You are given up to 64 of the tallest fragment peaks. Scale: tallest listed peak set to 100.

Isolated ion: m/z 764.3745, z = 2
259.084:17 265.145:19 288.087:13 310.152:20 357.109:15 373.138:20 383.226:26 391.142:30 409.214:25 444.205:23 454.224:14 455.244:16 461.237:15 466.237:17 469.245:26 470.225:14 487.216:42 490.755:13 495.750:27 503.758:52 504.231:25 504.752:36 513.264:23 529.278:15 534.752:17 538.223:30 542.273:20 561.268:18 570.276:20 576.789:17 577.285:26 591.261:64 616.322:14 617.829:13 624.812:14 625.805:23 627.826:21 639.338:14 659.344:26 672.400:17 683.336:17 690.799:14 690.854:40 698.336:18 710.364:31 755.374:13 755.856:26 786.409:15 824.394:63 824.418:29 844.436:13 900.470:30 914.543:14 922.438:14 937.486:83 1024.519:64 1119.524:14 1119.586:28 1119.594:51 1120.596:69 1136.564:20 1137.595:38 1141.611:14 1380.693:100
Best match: THAVGPFNLSINEE (confidence 99%)
Elemental formula: C67H102N18O23 | Theoretical neutral mass: 1526.7365 Da | Mass error: -1.4 ppm | Bond coverage: 9 of 13 | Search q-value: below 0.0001 | Protein match: Bacterial ceramide synthase (bcerS, A0A0H3C8X0) | Species: Caulobacter vibrioides | Precursor neutral mass: 1526.734 Da | Cleavage: one end was not made by the enzyme | Residues whose order the peaks leave open: T1-A3, P6-F7, N12-E13
Annotation:
310.15	b3
373.14	y3-H2O
391.14	y3
409.21	b4
444.21	internal-SINE
466.24	b5
469.25	b9(2+)
503.76	b10-H2O(2+)
504.23	y4
591.26	y5
690.85	b13(2+)
710.36	b7
755.37	precursor-H2O(2+)
755.86	precursor-NH3(2+)
824.39	b8
937.49	b9
1024.52	b10
1119.52	y10
1119.59	b11-H2O
1120.60	b11-NH3
1137.60	b11
1380.69	b13

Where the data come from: The origin of the sample is Caulobacter vibrioides NA1000. Periplasmic/OM extraction with Zwittergent, FASP digestion with trypsin or trypsin/Glu-C, nanoElute C18 column, timsTOF Pro PASEF, Mascot search. Sample details: strain: NA1000; medium: PYE. Proteolytic enzyme: trypsin. For these measurements the instrument was timsTOF Pro.